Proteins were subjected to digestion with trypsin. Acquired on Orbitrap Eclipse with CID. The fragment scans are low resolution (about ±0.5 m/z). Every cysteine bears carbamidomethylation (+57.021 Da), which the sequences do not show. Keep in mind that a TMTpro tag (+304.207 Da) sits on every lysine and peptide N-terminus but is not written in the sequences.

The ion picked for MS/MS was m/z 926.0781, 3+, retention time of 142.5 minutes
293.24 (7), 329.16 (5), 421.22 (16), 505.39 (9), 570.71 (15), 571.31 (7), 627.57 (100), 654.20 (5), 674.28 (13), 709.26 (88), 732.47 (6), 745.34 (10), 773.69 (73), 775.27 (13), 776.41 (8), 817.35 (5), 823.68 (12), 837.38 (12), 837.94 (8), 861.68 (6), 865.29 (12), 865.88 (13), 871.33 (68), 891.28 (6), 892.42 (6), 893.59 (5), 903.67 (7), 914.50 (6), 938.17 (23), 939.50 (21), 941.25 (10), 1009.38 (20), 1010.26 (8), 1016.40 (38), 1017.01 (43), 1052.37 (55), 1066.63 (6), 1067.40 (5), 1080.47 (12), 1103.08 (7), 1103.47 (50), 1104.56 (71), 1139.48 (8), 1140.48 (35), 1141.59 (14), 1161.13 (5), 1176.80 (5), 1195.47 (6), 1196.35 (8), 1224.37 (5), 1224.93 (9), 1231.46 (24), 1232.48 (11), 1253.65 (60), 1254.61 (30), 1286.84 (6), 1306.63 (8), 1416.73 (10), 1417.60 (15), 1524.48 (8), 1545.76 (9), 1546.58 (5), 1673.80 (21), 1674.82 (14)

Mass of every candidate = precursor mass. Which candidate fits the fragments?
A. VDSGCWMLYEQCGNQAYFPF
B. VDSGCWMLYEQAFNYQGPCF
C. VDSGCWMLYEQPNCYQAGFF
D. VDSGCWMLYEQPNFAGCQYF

Candidate D: VDSGCWMLYEQPNFAGCQYF. Matches among the b and y ions: 9 for A, 9 for B, 11 for C and 13 for D.

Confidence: confident, 99%
Peak annotations: 329.16 y2 | 505.39 b6 2+ | 627.57 b8 2+ | 674.28 y5 | 745.34 y6 | 773.69 b10 2+ | 837.38 b11 2+ | 892.42 y7 | 1009.38 b6 | 1010.26 b6 M+1 | 1016.40 b14 2+ | 1052.37 b15 2+ | 1080.47 b16 2+ | 1103.47 y9 | 1140.48 b7 | 1141.59 b7 M+1 | 1224.93 b18 2+ | 1231.46 y10 | 1232.48 y10 M+1 | 1253.65 b8 | 1254.61 b8 M+1 | 1416.73 b9 | 1545.76 b10 | 1546.58 b10 M+1 | 1673.80 b11 | 1674.82 b11 M+1